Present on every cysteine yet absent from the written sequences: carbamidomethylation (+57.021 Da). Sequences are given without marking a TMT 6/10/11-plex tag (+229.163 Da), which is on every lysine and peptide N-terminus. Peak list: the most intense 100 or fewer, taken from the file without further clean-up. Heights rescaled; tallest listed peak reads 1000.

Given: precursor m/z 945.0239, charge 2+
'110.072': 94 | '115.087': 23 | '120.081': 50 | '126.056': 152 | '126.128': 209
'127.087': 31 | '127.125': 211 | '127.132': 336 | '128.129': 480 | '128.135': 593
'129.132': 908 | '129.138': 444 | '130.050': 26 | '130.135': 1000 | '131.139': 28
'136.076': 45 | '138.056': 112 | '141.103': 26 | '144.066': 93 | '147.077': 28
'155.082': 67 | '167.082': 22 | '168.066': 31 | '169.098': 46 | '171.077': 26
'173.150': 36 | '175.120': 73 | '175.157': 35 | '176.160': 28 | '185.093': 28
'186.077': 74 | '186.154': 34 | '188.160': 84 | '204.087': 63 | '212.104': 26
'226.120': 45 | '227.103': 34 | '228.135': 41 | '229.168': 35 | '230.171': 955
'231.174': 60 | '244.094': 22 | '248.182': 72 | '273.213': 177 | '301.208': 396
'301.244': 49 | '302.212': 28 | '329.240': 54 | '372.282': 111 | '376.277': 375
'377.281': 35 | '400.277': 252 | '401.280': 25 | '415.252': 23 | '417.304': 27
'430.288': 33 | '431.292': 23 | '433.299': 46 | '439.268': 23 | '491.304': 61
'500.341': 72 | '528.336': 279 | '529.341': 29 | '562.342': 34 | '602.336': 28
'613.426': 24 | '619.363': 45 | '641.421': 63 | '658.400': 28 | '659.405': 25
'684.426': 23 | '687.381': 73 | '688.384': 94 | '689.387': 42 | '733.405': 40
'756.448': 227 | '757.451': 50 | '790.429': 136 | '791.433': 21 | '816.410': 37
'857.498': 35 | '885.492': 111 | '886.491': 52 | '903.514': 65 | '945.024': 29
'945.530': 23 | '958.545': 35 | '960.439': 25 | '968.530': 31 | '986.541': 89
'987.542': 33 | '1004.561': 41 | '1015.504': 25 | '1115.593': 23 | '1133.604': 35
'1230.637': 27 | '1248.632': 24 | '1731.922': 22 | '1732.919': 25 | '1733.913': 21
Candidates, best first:
- AVQLN[Deamidated]ETLGNQDK (prob. 99%)
Modifications: deamidation on N5; Formula: C75[13C]8H139N19[15N]2O28; Mass error: +1.3 ppm; Matched intensity: 78%; Bonds covered: 12 of 12; Protein's organism: Mus musculus; Stretches of unproven order: none
Fragment annotation:
mz,ion
130.14,tag reporter
230.17,tag ion
129.13,tag reporter
128.14,tag reporter
128.13,tag reporter
129.14,tag reporter
301.21,b1
376.28,y1
127.13,tag reporter
528.34,b3
400.28,b2
756.45,b5
127.13,tag reporter
126.13,tag reporter
273.21,a1
790.43,y5
885.49,b6
372.28,a2
986.54,b7
500.34,a3
903.51,y6
641.42,b4
491.30,y2
231.17,tag ion isotope
886.49,b6 isotope
757.45,b5 isotope
619.36,y3
1004.56,y7
228.14,int. VQ
733.41,y4
377.28,y1 isotope
958.55,a7
857.50,a6
1133.60,y8
987.54,b7 isotope
968.53,b7-H2O
529.34,b3 isotope
945.02,precursor^2+
131.14,tag reporter
602.34,y3-NH3
302.21,b1 isotope
401.28,b2 isotope
613.43,a4
1248.63,y9
1115.59,y8-H2O
945.53,precursor^2+ isotope
244.09,int. QD
791.43,y5 isotope

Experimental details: In terms of species, the sample is from Mus musculus. The sample: strain: C57BL/6J; material: pancreatic islets.